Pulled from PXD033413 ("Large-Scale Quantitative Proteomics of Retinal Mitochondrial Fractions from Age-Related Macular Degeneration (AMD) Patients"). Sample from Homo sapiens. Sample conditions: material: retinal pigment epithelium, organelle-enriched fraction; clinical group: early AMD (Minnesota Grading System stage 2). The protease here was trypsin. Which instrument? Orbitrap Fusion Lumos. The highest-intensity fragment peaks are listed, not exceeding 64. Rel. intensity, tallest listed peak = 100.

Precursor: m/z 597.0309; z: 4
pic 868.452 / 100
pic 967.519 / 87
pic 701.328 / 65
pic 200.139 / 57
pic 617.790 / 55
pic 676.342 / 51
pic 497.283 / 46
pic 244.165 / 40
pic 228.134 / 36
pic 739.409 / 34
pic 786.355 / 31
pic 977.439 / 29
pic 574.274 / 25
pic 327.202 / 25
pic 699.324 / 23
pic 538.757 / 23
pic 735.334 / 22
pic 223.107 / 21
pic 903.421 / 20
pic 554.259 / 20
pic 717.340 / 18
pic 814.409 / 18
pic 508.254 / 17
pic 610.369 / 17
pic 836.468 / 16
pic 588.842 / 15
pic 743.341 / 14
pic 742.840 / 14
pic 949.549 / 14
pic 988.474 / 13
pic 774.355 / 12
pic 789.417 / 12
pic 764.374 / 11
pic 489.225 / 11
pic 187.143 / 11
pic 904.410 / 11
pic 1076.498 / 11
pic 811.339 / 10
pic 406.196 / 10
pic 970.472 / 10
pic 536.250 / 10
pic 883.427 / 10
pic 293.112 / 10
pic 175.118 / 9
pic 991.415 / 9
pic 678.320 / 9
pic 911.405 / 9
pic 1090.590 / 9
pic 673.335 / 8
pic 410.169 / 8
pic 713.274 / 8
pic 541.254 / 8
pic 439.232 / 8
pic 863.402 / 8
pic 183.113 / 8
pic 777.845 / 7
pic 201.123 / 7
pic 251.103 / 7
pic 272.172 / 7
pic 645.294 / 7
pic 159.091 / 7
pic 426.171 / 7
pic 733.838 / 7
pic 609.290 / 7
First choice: KYFDFLSSYSAVNQGHC[Carbamidomethyl]HPK, 0.99
Modified residues: carbamidomethylation on C17; Formula: C108H153N29O31S; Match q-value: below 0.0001; Order not shown by the fragments: K1-F3, C17-H18, P19-K20
Assignments: 244.165 -> y2, 541.254 -> y4, 678.320 -> y5, 735.334 -> y6, 863.402 -> y7, 977.439 -> y8, 489.225 -> y8(2+), 1076.498 -> y9, 538.757 -> y9(2+), 574.274 -> y10(2+), 617.790 -> y11(2+), 699.324 -> y12(2+), 742.840 -> y13(2+), 786.355 -> y14(2+), 439.232 -> b3, 554.259 -> b4, 701.328 -> b5, 814.409 -> b6, 988.474 -> b8, 733.838 -> y13-H2O(2+), 777.845 -> y14-NH3(2+), 536.250 -> b4-H2O, 883.427 -> b7-H2O, 970.472 -> b8-H2O, 673.335 -> a5, 410.169 -> internal FDF, 743.341 -> y13(2+) M+1